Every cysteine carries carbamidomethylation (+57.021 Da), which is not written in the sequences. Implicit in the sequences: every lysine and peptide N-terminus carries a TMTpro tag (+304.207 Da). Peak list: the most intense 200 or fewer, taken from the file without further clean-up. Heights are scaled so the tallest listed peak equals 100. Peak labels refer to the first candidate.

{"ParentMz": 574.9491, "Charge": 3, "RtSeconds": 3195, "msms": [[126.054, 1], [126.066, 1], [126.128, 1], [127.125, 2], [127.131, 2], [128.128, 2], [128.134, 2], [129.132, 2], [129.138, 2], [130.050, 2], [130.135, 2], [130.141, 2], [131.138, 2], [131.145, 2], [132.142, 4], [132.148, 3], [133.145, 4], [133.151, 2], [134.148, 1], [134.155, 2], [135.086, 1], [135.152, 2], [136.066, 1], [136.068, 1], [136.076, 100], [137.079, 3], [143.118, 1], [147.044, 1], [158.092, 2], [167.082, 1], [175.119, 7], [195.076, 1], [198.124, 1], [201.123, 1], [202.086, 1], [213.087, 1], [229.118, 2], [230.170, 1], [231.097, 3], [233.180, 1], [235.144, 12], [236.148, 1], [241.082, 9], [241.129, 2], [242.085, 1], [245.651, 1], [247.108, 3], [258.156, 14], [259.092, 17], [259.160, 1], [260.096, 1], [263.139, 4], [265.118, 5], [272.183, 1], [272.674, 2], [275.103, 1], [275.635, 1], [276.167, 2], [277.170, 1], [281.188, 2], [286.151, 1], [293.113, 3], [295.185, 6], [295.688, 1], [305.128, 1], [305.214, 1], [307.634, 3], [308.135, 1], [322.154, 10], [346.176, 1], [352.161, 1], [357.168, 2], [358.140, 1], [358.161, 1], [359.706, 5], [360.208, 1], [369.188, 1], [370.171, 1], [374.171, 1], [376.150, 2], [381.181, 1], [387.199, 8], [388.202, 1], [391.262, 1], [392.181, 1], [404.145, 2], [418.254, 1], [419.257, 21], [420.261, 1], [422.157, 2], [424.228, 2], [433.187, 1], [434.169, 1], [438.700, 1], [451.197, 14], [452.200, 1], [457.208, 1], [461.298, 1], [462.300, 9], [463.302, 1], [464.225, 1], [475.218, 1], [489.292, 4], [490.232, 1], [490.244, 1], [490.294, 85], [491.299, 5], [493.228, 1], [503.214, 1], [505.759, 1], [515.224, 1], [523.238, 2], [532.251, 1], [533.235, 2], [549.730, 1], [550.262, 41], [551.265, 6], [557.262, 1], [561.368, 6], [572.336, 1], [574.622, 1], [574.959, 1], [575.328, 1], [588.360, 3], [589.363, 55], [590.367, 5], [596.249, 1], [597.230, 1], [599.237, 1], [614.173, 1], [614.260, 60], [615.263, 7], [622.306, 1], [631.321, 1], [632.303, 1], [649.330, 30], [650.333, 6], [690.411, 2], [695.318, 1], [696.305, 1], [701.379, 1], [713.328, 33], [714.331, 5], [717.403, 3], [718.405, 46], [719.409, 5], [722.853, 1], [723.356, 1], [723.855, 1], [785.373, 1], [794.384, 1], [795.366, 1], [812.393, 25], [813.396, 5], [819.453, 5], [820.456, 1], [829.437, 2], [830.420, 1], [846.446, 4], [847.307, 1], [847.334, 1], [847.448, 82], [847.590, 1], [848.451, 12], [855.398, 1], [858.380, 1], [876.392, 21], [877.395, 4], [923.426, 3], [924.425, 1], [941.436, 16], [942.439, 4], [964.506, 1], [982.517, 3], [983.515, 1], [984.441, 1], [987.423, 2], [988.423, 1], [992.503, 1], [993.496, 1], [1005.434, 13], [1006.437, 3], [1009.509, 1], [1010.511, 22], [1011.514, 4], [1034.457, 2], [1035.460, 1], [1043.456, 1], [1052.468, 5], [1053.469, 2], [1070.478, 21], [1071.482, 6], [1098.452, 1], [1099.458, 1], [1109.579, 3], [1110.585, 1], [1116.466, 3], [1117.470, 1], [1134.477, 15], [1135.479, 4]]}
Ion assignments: 175.119 [y1+], 322.154 [y2+], 451.197 [y3+], 614.260 [y4+], 307.634 [y4++], 713.328 [y5+], 357.168 [y5++], 876.392 [y6+], 438.700 [y6++], 1005.434 [y7+], 1134.477 [y8+], 419.257 [b1+], 490.294 [b2+], 589.363 [b3+], 718.405 [b4+], 847.448 [b5+], 1010.511 [b6+], 1109.579 [b7+], 158.092 [y1-NH3+], 258.156 [y2-CH4SO+], 305.128 [y2-NH3+], 387.199 [y3-CH4SO+], 433.187 [y3-H2O+], 434.169 [y3-NH3+], 550.262 [y4-CH4SO+], 596.249 [y4-H2O+], 597.230 [y4-NH3+], 275.635 [y4-CH4SO++], 649.330 [y5-CH4SO+], 695.318 [y5-H2O+], 696.305 [y5-NH3+], 812.393 [y6-CH4SO+], 858.380 [y6-H2O+], 941.436 [y7-CH4SO+], 987.423 [y7-H2O+], 1070.478 [y8-CH4SO+], 1116.466 [y8-H2O+], 572.336 [b3-NH3+], 701.379 [b4-NH3+], 829.437 [b5-H2O+], 830.420 [b5-NH3+], 992.503 [b6-H2O+], 391.262 [a1+], 462.300 [a2+], 561.368 [a3+], 690.411 [a4+], 819.453 [a5+], 982.517 [a6+], 201.123 [internal VE-CO], 229.118 [internal VE], 231.097 [internal EE-CO], 235.144 [internal YV-CO], 241.082 [internal EE-H2O], 259.092 [internal EE], 263.139 [internal YV], 265.118 [internal EY-CO], 275.103 [internal EY-H2O], 293.113 [internal EY], 358.161 [internal VEE], 374.171 [internal EYV-H2O], 392.181 [internal EYV], 404.145 [internal EEY-H2O], 422.157 [internal EEY], 136.076 [imm(Y)], 305.214 [intact tag], 126.128 [reporter], 127.125 [reporter], 127.131 [reporter], 128.128 [reporter], 128.134 [reporter], 129.132 [reporter], 129.138 [reporter], 130.135 [reporter], 130.141 [reporter], 131.138 [reporter], 131.145 [reporter], 132.142 [reporter], 132.148 [reporter], 133.145 [reporter], 133.151 [reporter], 134.148 [reporter], 134.155 [reporter], 135.152 [reporter], 137.079 [imm(Y) isotope], 236.148 [internal YV-CO isotope], 242.085 [internal EE-H2O isotope], 259.160 [y2-CH4SO+ isotope], 260.096 [internal EE isotope], 308.135 [y4++ isotope], 388.202 [y3-CH4SO+ isotope], 420.261 [b1+ isotope], 452.200 [y3+ isotope], 463.302 [a2+ isotope], 491.299 [b2+ isotope], 551.265 [y4-CH4SO+ isotope], 590.367 [b3+ isotope], 615.263 [y4+ isotope], 650.333 [y5-CH4SO+ isotope], 714.331 [y5+ isotope], 719.409 [b4+ isotope], 813.396 [y6-CH4SO+ isotope], 820.456 [a5+ isotope], 848.451 [b5+ isotope], 877.395 [y6+ isotope], 942.439 [y7-CH4SO+ isotope], 983.515 [a6+ isotope], 988.423 [y7-H2O+ isotope], 1006.437 [y7+ isotope], 1011.514 [b6+ isotope], 1071.482 [y8-CH4SO+ isotope], 1110.585 [b7+ isotope], 1117.470 [y8-H2O+ isotope], 1135.479 [y8+ isotope]
Match: NAVEEYVYEM(+15.99)R
How sure: very strong, 99%
Chemical formula: C69[13C]7H116N16[15N]2O25S
Backbone bonds with an ion: 10 of 10
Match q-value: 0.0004
Species: Mus musculus
Measured neutral mass: 1721.825 Da
Stretches of unproven order: none

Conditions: Sample species: Mus musculus. Conditions of this sample: extract: streptavidin-enriched biotinylated proteins; fraction: fraction 2. The peptides come from proteins digested with trypsin. Acquired with HCD fragmentation.